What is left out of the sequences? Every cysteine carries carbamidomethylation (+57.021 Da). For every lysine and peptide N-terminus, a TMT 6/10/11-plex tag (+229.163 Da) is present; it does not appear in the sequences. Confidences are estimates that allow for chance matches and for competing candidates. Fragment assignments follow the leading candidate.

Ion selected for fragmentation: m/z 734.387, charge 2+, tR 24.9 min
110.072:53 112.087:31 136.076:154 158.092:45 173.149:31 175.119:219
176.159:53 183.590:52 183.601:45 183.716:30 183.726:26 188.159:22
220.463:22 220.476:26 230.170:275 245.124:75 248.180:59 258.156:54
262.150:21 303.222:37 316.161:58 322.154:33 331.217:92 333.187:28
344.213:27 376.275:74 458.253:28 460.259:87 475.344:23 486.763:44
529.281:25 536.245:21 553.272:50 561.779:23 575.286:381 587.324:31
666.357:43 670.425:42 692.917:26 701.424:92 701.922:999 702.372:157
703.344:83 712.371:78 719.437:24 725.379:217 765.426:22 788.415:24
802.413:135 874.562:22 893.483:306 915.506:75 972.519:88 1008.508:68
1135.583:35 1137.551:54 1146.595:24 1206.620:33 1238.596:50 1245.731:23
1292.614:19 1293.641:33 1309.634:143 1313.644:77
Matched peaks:
ion	m/z
b3	575.286
y9	893.483
intact tag	230.170
y1	175.119
precursor-H2O^2	725.379
immonium Y	136.076
b6	802.413
b1	331.217
b8	972.519
b2	460.259
b5	703.344
y2-NH3	245.124
y10	1008.508
y3-NH3	316.161
y11	1137.551
y5	553.272
y1-NH3	158.092
y6	666.357
a1	303.222
b9	1135.583
b10	1206.620
b11	1293.641
immonium R-NH3	112.087
y3	333.187
y7	765.426
y2	262.150
y5-NH3	536.245
Possible identities:
1. TEDGAVLGYASR (0.99)
Mods: only the fixed ones; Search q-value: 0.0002; Protein: Cobyric acid synthase (cobQ, A0A6P1ZC27); Protein's organism: Oceanidesulfovibrio marinus; Neutral mass: 1466.759 Da; Order not fixed by the main ion series: G4-A5

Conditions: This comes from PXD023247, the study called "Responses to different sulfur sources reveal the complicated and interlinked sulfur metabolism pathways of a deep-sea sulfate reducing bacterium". Origin (species): Oceanidesulfovibrio marinus. The sample: run type: fraction series; strain: CS1; material: cells. The proteins underwent trypsin digestion. Instrument: Q Exactive Plus; fragmentation: HCD.